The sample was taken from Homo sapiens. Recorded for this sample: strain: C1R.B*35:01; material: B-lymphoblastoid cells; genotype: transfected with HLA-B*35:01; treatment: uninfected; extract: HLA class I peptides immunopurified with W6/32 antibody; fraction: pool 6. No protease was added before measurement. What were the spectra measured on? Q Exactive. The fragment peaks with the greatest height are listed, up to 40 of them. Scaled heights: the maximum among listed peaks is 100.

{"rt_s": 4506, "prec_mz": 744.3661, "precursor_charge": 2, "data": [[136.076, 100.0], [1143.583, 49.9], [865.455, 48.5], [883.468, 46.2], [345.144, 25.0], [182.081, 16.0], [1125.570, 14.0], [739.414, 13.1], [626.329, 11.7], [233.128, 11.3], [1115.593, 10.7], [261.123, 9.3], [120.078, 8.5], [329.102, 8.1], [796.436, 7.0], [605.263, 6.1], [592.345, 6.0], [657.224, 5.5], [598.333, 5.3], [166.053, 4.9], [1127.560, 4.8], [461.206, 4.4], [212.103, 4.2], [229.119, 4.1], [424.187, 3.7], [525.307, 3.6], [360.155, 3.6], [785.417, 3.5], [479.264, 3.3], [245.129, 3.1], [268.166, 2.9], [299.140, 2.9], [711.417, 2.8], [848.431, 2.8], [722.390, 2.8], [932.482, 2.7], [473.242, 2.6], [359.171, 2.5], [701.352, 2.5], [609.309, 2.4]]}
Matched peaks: 136.076 [imm. Y], 1143.583 [b11], 865.455 [b9-H2O], 883.468 [b9], 345.144 [y2], 182.081 [y1], 1125.570 [b11-H2O], 739.414 [b7], 626.329 [b6], 233.128 [internal PY-CO], 1115.593 [a11], 261.123 [internal PY], 796.436 [b8], 605.263 [y4], 592.345 [internal PNPGLL], 598.333 [a6], 212.103 [internal PN], 424.187 [internal PYY], 525.307 [internal PGLLGS], 479.264 [internal PNPGL], 245.129 [b2], 268.166 [internal PGL], 711.417 [a7], 722.390 [b7-NH3], 359.171 [b3], 609.309 [b6-NH3]
Candidate peptides:
  FPNPGLLGSPYYY (0.98)
Calculated mass: 1486.7133 Da
Precursor mass error: +2.9 ppm
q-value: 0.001
Protein match: Paired box protein Pax-5 (PAX5, Q02548)
Protein positions: 360-372
Residues the ladder does not order: F1-P2, P4-L6, P10-Y11